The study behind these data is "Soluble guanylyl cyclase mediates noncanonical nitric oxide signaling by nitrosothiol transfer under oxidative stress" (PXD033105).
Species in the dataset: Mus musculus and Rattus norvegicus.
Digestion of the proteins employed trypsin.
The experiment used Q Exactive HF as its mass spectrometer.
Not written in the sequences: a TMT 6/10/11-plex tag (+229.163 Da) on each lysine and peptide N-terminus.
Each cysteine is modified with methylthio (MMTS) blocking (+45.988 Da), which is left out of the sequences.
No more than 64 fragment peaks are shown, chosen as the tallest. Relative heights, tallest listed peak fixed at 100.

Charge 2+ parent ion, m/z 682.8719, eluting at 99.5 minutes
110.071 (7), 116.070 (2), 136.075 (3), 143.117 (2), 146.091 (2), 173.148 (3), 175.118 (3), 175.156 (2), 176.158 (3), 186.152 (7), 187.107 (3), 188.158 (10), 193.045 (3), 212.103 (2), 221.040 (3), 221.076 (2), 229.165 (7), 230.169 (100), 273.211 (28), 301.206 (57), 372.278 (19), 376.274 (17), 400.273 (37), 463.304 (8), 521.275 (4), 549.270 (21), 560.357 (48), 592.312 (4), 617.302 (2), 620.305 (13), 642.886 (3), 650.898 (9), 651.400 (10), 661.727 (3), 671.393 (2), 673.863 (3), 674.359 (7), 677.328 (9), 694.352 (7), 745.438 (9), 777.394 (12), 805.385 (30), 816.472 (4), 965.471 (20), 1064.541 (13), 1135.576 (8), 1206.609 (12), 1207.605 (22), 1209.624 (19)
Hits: {"AVCAGQPSK": "firm, 99%"}
Modifications: only the fixed ones | Calculated mass: 1363.7358 Da | Observed mass: 1363.729 Da
Peaks accounted for:
y1	376.274
y2	463.304
y3	560.357
y5	745.438
y6	816.472
y7	965.471
y8	1064.541
b1	301.206
b2	400.273
b3	549.270
b4	620.305
b5	677.328
b6	805.385
y4-17	671.393
a1	273.211
a2	372.278
a3	521.275
a4	592.312
a6	777.394
parent-18^2+	673.863
parent-17^2+	674.359
internal-CA-28	193.045
internal-CA	221.040
whole tag	230.169